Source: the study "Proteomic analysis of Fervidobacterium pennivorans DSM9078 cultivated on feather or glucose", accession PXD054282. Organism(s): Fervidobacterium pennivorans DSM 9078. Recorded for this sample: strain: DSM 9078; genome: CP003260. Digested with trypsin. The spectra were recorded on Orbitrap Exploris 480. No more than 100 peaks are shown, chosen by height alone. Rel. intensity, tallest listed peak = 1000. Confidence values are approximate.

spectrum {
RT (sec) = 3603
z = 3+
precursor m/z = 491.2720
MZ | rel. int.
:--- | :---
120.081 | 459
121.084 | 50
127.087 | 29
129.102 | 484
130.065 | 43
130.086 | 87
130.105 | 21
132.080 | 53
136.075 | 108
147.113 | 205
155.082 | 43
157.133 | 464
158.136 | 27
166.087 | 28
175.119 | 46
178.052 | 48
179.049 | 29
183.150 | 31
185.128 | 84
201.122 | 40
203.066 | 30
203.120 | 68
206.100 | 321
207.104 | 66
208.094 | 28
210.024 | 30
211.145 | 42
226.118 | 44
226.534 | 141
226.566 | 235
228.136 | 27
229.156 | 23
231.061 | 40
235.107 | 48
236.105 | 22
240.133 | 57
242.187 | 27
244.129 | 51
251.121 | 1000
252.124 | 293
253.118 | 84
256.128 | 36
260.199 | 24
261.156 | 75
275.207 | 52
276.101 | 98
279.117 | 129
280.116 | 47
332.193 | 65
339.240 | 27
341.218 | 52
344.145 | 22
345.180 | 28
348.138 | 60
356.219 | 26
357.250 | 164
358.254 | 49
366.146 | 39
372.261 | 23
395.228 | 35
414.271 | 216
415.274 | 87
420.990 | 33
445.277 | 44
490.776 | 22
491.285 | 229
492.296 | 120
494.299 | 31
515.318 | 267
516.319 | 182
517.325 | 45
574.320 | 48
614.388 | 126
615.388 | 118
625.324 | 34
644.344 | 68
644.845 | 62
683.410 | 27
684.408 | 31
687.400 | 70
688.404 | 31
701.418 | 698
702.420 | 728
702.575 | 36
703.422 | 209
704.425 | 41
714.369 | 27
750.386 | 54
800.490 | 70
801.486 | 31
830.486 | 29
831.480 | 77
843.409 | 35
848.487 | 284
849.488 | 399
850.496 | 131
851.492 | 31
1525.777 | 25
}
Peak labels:
147.11	y1
261.16	y2
332.19	y3
445.28	y4
574.32	y5
687.40	y6
800.49	y7
644.34	y11++
185.13	b2
129.10	y1-H2O
130.09	y1-NH3
244.13	y2-NH3
157.13	a2
130.11	y1-H2O isotope
158.14	a2 isotope
644.85	y11++ isotope
688.40	y6 isotope
801.49	y7 isotope
Peptide candidates:
  AIDDEKLLEIANK (probable, 90%)
PTMs: none
Monoisotopic mass: 1470.7930 Da
Explained intensity: 18%
Cleavages seen: 8 of 12
Protein's organism: Fervidobacterium pennivorans
Looks chimeric with: MFSVTGPLK, 2+, precursor 490.27. Ions: y2 260.20, b2 279.12, y3 357.25, b3 366.15, y4 414.27, y5 515.32, y6 614.39, y7 701.42, y8 848.49